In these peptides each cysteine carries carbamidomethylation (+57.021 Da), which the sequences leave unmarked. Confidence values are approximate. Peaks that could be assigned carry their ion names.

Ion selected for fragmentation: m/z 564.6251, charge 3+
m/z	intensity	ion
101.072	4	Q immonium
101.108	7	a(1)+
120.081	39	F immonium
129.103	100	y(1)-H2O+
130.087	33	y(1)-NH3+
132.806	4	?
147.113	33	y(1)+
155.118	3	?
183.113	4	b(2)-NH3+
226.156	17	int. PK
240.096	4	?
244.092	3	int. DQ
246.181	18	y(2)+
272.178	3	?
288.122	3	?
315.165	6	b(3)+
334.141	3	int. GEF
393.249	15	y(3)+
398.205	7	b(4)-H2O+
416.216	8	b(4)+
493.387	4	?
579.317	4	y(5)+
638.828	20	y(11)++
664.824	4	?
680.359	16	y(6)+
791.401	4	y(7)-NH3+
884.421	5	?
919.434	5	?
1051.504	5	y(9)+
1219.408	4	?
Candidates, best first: {"KADTPKDQQTGEFVK": 0.99}
PTMs: none | Chemical formula: C73H118N20O26 | Monoisotopic mass: 1690.8526 Da | Error: +0.5 ppm | Bond coverage: 8 of 14 | Protein: 60S ribosomal protein L13 (un-25, Q7S709) | Residues: 135-149 | Species: Neurospora crassa | Observed mass: 1690.853 Da | Stretches of unproven order: K1-D3, P5-K6, D7-Q9, G11-E12

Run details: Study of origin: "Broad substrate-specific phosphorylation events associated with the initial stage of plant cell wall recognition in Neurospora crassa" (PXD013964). Source species: Neurospora crassa. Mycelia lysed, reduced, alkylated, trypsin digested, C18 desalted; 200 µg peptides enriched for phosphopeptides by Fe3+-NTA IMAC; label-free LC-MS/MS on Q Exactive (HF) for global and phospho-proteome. Experimental condition: strain: FGSC 2489; genotype: wild type; medium: Vogel's salts, pre-grown on 2% sucrose; treatment: D-xylose; dose: 2 mM; time: 2 minute. The protease used was trypsin.